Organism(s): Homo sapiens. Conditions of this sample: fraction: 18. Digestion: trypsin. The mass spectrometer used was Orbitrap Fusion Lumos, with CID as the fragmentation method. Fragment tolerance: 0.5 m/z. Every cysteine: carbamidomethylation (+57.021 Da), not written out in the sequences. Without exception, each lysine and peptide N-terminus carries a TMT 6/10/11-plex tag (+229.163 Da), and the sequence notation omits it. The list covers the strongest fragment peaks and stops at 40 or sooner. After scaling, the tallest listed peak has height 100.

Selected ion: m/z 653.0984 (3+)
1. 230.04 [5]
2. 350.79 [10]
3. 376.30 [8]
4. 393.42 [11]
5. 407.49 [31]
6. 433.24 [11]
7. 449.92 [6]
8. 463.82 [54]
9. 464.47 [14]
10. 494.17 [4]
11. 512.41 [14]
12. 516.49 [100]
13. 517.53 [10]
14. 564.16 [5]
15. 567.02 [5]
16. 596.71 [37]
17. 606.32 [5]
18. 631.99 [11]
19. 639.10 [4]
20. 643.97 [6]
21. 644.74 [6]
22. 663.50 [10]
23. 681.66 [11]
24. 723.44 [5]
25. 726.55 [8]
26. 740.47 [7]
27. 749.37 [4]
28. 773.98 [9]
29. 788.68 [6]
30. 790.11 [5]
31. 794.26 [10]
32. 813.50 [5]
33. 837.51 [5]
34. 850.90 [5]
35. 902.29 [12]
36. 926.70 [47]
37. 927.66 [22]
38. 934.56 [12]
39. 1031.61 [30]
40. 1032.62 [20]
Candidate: KLIIPPALGYGK
Probability correct: 99%
Other contenders: none close
Molecular formula: C86[13C]12H164N17[15N]3O20
Theoretical neutral mass: 1956.2744 Da
Mass error: -0.5 ppm
Intensity explained: 73%
Protein's organism: Homo sapiens
Residues the ladder does not order: K1-L2, L8-G9
Peak labels:
* 350.79 = b2++
* 376.30 = y1
* 407.49 = b3++
* 433.24 = y2
* 463.82 = b4++
* 512.41 = b5++
* 516.49 = y8++
* 596.71 = b7++
* 643.97 = b8-H2O++
* 681.66 = b9++
* 749.37 = y5-NH3
* 813.50 = b3
* 837.51 = y6
* 926.70 = b4
* 927.66 = b4 13C
* 934.56 = y7
* 1031.61 = y8
* 1032.62 = y8 13C